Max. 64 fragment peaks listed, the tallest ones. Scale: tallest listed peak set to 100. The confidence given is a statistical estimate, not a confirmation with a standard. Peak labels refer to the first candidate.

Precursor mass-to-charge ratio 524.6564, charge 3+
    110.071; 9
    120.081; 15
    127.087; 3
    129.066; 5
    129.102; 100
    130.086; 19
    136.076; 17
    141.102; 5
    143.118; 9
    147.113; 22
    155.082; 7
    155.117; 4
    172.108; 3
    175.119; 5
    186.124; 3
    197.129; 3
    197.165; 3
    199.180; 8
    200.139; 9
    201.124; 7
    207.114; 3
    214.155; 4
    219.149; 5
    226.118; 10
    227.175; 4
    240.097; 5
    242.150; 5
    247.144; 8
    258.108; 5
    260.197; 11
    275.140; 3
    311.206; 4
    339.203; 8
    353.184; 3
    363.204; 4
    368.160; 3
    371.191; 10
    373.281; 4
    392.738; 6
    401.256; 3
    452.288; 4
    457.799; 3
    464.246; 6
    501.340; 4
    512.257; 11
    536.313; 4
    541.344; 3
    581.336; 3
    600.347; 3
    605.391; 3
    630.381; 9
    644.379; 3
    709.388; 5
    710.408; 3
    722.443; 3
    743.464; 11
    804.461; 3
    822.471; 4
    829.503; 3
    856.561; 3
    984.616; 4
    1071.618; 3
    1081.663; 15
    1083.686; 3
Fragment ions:
147.113 → y1 +K
260.197 → y2 +L
373.281 → y3 +L
501.340 → y4 +Q
630.381 → y5 +E
743.464 → y6 +L
856.561 → y7 +L
984.616 → y9 +GA
1081.663 → y10 +P
541.344 → y10(2+)
605.391 → y11(2+) +K
722.443 → y13(2+) +YA
363.204 → b3 +KYA
829.503 → b8
1071.618 → b10 +LE
536.313 → b10(2+)
600.347 → b11(2+) +Q
129.102 → y1-H2O
130.086 → y1-NH3
275.140 → b2-NH3
226.118 → int(PGA)
242.150 → int(GAL)
339.203 → int(PGAL)
353.184 → int(LEQ-H2O)
371.191 → int(LEQ)
452.288 → int(PGALL)
136.076 → imm. Y
Peptide: KYAKPGALLEQLLK (confidence 99%)
Modifications: none
Formula: C74H126N18O19
Calculated monoisotopic mass: 1570.9447 Da
Matched intensity: 60%

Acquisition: The sample was obtained from Escherichia coli. Digested with trypsin. MS2 spectra: HCD, acquired on Q Exactive.